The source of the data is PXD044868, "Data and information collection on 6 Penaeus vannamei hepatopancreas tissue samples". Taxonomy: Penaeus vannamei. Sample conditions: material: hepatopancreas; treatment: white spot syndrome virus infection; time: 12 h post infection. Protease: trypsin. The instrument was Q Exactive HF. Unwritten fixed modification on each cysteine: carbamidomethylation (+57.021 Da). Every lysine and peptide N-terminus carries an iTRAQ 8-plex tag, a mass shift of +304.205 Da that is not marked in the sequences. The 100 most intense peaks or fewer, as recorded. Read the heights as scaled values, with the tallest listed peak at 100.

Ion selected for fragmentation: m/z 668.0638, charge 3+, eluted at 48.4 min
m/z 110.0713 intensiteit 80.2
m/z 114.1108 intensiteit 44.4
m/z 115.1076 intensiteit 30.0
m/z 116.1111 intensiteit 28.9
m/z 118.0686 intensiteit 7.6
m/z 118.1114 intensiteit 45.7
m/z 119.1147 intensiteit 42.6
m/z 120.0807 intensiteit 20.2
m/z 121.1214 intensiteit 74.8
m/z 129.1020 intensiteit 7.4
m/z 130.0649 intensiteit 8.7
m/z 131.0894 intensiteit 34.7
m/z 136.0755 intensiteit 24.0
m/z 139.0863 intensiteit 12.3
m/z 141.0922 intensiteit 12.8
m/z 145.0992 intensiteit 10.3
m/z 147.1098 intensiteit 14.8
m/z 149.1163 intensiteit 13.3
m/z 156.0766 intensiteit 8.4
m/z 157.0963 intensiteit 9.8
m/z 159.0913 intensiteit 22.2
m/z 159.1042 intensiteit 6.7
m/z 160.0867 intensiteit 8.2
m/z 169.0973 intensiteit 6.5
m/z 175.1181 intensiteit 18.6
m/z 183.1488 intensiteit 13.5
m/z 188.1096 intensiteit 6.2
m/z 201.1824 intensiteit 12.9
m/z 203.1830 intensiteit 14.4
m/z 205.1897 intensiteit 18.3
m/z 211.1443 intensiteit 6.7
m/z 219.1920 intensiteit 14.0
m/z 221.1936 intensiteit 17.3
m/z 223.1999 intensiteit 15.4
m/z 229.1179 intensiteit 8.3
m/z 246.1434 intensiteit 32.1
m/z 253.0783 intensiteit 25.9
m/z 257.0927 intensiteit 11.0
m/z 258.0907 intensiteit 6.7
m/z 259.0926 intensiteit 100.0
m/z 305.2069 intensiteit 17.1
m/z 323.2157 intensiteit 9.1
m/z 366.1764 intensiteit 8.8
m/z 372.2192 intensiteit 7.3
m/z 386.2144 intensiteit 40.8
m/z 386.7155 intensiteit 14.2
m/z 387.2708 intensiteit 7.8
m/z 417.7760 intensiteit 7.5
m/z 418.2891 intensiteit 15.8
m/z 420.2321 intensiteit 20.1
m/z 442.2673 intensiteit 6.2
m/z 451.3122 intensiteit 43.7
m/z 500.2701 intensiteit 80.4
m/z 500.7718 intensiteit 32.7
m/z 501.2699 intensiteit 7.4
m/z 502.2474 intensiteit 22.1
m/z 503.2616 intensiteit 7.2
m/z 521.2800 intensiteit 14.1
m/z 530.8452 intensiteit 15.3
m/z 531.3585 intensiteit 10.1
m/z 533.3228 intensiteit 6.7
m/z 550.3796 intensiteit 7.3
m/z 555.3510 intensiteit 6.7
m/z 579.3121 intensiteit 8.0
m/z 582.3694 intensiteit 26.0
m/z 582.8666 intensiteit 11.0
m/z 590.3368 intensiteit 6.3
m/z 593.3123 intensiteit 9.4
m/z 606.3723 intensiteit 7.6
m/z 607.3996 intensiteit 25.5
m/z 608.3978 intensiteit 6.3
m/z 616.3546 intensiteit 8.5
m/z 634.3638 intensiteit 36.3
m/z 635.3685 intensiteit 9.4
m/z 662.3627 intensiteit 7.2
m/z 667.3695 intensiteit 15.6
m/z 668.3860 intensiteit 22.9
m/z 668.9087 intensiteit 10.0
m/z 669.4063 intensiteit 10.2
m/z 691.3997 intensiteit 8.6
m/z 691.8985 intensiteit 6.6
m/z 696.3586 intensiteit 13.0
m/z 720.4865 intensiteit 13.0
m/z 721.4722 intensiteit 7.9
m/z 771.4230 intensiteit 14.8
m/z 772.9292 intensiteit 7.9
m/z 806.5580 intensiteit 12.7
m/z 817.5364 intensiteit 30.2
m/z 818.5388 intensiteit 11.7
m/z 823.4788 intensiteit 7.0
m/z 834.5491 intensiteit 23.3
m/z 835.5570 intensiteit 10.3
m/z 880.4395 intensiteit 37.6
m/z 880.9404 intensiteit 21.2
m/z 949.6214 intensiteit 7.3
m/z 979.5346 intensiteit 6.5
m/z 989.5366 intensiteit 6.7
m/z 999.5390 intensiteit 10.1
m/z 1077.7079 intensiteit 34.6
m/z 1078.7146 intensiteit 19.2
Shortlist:
1. DTIHIDWPLGVK	90%
Chemical formula: C79[13C]14H148N22[15N]2O24
Species: Penaeus vannamei
Measured neutral mass: 2001.170 Da
Order taken from the database: I5-D6
Fragment assignments:
immonium H 110.0713
reporter ion 114.1108
reporter ion 115.1076
reporter ion 116.1111
reporter ion 118.1114
reporter ion 119.1147
reporter ion 121.1214
immonium W 159.0913
whole tag 305.2069
internal HID 366.1764
b4++ 386.2144
b4++ 13C 386.7155
b1 420.2321
y1 451.3122
b6++ 500.2701
b6++ 13C 500.7718
b6++ 13C2 501.2699
b2-H2O 503.2616
b2 521.2800
y2 550.3796
b7++ 593.3123
a3 606.3723
y3 607.3996
y3 13C 608.3978
b3-H2O 616.3546
b3 634.3638
b3 13C 635.3685
parent-NH3+++ 662.3627
y4 720.4865
b4 771.4230
y5 817.5364
y5 13C 818.5388
b6 999.5390